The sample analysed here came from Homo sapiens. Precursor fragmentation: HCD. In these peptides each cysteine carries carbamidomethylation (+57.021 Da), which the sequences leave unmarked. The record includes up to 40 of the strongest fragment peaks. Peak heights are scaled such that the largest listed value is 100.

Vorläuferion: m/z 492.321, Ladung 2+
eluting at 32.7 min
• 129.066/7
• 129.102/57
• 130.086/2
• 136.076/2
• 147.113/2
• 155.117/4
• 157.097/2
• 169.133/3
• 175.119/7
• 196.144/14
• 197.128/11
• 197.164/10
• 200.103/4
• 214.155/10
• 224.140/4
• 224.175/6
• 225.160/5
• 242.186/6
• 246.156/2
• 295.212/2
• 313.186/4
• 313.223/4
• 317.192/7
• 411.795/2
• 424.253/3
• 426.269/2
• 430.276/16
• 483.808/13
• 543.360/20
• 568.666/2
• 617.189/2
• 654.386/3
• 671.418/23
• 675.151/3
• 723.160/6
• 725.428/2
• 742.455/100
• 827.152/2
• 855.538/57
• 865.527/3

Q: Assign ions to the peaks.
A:
  175.119 y(1)
  246.156 y(2)
  317.192 y(3)
  430.276 y(4)
  543.360 y(5)
  671.418 y(6)
  742.455 y(7)
  855.538 y(8)
  242.186 b(2)
  313.223 b(3)
  654.386 y(6)-NH3
  725.428 y(7)-NH3
  224.175 b(2)-H2O
  225.160 b(2)-NH3
  295.212 b(3)-H2O
  424.253 b(4)-NH3
  483.808 prec-NH3(2+)
  200.103 internal AQ
  313.186 internal LAQ
  426.269 internal LAQI

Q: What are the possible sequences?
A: KLAQILAAR
How sure: almost certain

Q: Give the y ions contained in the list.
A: y1, y2, y3, y4, y5, y6, y7 and y8.